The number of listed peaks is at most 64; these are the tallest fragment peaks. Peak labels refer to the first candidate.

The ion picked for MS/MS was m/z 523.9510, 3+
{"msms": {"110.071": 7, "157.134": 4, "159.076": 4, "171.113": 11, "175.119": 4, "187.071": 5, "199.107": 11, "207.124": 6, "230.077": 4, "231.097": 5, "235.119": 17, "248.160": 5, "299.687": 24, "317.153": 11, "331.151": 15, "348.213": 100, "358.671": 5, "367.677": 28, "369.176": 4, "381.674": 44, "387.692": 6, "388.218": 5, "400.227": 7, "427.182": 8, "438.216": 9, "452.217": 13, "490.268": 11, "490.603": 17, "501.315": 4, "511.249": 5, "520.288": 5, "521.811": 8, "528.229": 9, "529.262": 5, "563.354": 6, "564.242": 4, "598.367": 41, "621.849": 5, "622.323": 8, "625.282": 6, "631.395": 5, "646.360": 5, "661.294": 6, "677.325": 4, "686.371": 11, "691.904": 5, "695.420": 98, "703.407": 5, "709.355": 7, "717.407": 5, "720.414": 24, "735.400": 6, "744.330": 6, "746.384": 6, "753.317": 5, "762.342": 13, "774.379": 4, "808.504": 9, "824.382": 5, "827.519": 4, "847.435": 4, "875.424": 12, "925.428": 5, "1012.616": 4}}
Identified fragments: 175.119: y(1) +R, 501.315: y(5), 598.367: y(6) +P, 299.687: y(6)(2+), 695.420: y(7) +P, 348.213: y(7)(2+), 808.504: y(8) +L, 521.811: y(10)(2+) +PH, 621.849: y(12)(2+) +AE, 686.371: y(13)(2+) +E, 490.268: y(14)(3+) +P, 199.107: b(2) +TP, 528.229: b(5) +EAE, 625.282: b(6) +P, 762.342: b(7) +H, 381.674: b(7)(2+), 875.424: b(8) +L, 438.216: b(8)(2+), 744.330: b(7)-H2O, 171.113: a(2), 847.435: a(8), 207.124: int PH-CO, 235.119: int PH, 427.182: int PEAE, 661.294: int PEAEPH, 110.071: Imm-H, 490.603: y(14)(3+) iso1
Leading candidate: TPEAEPHLPPALAAR
Confidence: 99%
Modified residues: none
Species: Chlamydomonas reinhardtii
Precursor neutral mass: 1568.831 Da

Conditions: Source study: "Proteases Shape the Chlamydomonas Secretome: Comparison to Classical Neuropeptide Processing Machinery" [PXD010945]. Organism of origin: Chlamydomonas reinhardtii. Sample conditions: material: soluble secretome of mating gametes; extract: SDS-PAGE gel slice, tryptic digest. The protease used was trypsin. The measurements were made on Orbitrap Fusion.